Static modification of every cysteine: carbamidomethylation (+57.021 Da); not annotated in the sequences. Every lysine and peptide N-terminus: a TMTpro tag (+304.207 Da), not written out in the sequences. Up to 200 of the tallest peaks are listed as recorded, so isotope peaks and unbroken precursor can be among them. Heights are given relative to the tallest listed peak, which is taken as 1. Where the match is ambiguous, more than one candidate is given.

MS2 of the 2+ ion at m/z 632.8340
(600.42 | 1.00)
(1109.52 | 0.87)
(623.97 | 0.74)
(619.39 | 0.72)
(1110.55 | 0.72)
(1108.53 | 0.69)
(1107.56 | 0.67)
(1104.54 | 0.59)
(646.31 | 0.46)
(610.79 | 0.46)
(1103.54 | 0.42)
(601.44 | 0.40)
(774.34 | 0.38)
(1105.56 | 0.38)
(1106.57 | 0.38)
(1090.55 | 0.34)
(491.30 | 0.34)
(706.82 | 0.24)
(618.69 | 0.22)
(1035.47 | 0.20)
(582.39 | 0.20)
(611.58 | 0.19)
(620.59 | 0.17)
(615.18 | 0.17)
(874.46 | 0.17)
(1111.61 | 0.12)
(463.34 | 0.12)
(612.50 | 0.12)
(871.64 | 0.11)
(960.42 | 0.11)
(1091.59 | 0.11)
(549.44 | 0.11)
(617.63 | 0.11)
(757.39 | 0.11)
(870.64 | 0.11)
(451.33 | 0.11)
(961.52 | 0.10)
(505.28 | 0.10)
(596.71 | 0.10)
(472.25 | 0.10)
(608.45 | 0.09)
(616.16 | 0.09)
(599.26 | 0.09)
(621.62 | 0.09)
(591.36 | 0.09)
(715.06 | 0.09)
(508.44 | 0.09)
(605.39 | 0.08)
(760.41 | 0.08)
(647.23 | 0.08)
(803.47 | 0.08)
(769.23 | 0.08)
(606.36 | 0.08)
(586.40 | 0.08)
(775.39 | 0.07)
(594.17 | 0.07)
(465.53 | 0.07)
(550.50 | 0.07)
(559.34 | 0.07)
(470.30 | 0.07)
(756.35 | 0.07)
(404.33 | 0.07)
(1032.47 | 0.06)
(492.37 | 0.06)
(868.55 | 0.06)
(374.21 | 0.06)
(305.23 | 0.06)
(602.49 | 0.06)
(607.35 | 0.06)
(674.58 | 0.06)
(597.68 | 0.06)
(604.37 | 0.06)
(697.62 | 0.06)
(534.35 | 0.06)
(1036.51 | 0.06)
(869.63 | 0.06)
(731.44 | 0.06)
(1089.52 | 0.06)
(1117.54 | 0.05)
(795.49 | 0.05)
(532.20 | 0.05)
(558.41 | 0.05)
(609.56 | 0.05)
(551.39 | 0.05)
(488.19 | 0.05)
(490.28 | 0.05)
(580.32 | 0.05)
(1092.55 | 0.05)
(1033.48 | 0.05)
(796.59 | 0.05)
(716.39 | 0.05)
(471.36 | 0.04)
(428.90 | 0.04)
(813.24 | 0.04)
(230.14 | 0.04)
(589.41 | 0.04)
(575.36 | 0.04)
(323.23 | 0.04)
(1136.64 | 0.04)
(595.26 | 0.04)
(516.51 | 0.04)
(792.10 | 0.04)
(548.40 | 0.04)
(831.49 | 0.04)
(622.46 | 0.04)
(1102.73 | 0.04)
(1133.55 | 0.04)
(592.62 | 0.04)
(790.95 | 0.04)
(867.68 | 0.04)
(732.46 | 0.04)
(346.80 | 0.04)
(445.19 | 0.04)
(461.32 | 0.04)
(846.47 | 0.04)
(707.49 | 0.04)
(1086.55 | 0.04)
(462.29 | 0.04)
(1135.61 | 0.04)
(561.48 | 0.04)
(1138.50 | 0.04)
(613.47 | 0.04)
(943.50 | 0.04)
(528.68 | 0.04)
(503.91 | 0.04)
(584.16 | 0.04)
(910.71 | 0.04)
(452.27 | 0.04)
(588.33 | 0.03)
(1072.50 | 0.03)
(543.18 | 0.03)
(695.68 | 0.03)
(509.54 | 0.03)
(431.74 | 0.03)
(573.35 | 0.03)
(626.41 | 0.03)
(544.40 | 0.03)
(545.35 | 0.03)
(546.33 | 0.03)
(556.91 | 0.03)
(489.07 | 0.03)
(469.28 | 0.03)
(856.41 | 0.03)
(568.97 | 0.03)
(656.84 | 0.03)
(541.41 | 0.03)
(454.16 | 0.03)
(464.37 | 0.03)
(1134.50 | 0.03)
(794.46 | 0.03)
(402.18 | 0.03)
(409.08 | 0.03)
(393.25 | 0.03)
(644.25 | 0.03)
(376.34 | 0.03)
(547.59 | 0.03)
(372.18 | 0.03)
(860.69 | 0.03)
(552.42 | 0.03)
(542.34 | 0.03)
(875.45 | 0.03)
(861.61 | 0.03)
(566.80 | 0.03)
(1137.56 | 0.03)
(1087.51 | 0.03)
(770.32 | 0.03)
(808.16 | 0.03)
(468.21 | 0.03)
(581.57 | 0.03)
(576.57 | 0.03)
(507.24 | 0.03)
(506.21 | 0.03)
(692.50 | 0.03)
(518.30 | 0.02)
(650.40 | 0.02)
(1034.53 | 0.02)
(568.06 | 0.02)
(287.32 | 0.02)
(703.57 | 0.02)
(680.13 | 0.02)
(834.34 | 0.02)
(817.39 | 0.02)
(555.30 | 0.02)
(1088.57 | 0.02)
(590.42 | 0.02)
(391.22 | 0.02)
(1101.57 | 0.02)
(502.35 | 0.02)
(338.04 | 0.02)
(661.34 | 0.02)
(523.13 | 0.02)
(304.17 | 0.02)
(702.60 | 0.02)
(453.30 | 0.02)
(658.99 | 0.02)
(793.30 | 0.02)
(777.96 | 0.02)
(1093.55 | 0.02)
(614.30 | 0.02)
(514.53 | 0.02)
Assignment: WQPSASER
Probability: 99%
PTMs: only the fixed ones; Calculated mass: 1263.6532 Da; Mass error: +0.2 ppm; Protein match: Cytosolic endo-beta-N-acetylglucosaminidase (ENGASE, Q8NFI3); Taxon: Homo sapiens
Assignments:
* 304.17 = y2
* 391.22 = y3
* 646.31 = y6
* 774.34 = y7
* 491.30 = b1
* 619.39 = b2
* 716.39 = b3
* 803.47 = b4
* 874.46 = b5
* 961.52 = b6
* 1090.55 = b7
* 756.35 = y7-H2O
* 757.39 = y7-NH3
* 943.50 = b6-H2O
* 1072.50 = b7-H2O
* 463.34 = a1
* 591.36 = a2
* 623.97 = parent-H2O++
* 492.37 = b1 iso1
* 620.59 = b2 iso1
* 647.23 = y6 iso1
* 775.39 = y7 iso1
* 875.45 = b5 iso1
* 1091.59 = b7 iso1

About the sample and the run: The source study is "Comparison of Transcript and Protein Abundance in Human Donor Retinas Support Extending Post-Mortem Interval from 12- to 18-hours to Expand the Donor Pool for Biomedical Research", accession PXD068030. The sample derives from Homo sapiens. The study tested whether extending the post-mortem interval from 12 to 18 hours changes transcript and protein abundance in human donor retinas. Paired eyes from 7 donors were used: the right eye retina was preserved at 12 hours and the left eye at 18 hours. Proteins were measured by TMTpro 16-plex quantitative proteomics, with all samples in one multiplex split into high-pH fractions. Sample conditions: material: retina (macular punch inferior to fovea); mixed in multiplex: post-mortem interval 12 h and 18 h, 7 donors; fraction: high pH fraction 22% acetonitrile. Proteins were proteolysed with trypsin. Spectra were acquired by CID fragmentation; the instrument was Orbitrap Eclipse. The fragment scans are low resolution (about ±0.5 m/z).